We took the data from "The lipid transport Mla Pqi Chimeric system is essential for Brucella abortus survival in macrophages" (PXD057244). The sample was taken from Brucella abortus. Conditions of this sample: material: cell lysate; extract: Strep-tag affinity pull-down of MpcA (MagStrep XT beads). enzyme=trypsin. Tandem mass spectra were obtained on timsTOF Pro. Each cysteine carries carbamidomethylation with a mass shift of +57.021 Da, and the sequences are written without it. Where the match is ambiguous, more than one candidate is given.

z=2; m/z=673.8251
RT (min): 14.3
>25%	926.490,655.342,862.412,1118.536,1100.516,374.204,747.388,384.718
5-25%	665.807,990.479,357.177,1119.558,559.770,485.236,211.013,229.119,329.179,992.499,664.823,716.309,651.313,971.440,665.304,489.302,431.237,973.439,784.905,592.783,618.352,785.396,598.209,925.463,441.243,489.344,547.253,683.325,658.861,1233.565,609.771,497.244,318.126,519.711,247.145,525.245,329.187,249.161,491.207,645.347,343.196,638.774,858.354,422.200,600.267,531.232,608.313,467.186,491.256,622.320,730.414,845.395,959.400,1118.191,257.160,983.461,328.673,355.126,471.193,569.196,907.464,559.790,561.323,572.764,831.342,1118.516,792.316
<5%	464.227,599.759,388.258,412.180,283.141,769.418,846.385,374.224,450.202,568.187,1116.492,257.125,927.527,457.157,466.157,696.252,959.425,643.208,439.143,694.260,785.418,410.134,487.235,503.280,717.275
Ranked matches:
1. LDQQDEETLQK | 99%
Modified residues: none | Cleavages seen: 8 of 10 | Protein match: Transcriptional regulator, AsnC family (BruAb2_0459, Q578Q2) | Residues: 75-85 | Neutral mass: 1345.636 Da | Order not fixed by the main ion series: L9-K11
Peak assignments:
862.412	y7
1118.536	y9
1100.516	y9-H2O
374.204	y6 2+
747.388	y6
990.479	y8
357.177	b3
559.770	y9 2+
485.236	b4
229.119	b2
329.179	a3
664.823	precursor-H2O 2+
665.304	precursor-NH3 2+
489.302	y4
973.439	y8-NH3
618.352	y5
1233.565	y10
343.196	internal TLQ
858.354	b7
600.267	b5
845.395	y7-NH3
959.400	b8
257.160	y2-H2O
388.258	y3
487.235	y8-NH3 2+